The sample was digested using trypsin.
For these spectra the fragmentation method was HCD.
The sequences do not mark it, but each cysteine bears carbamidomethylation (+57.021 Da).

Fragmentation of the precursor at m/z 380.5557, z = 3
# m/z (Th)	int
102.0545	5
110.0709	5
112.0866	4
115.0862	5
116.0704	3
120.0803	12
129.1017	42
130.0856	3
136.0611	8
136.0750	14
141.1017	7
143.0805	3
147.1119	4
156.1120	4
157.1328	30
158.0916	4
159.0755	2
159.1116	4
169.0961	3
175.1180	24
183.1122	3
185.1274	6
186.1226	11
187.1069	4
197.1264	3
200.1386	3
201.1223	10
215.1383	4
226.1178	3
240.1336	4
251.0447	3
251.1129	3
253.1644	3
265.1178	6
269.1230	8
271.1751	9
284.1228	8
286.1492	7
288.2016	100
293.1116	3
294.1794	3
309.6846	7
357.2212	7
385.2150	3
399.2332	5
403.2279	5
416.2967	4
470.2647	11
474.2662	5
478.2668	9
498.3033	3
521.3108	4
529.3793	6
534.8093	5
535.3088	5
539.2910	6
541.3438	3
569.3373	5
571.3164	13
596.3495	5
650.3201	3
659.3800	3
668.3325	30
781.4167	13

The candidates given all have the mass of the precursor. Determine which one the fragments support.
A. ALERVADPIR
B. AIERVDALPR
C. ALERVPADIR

It is C, ALERVPADIR. b and y ions that find a matching peak: 8 for A, 7 for B and 10 for C.

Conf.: confident
Peak assignments: 102.0545: imm(E) | 112.0866: imm(R-NH3) | 141.1017: PA-CO internal | 157.1328: a2 | 158.0916: y1-NH3 | 169.0961: PA internal | 175.1180: y1 | 185.1274: b2 | 197.1264: VP internal | 271.1751: y2-NH3 | 284.1228: PAD internal | 286.1492: ER internal | 288.2016: y2 | 385.2150: y3-H2O | 399.2332: LER internal | 403.2279: y3 | 470.2647: b4 | 474.2662: y4 | 478.2668: y8 2+ | 498.3033: LERV internal | 534.8093: y9 2+ | 535.3088: y9 2+ isotope | 541.3438: a5 | 569.3373: b5 | 571.3164: y5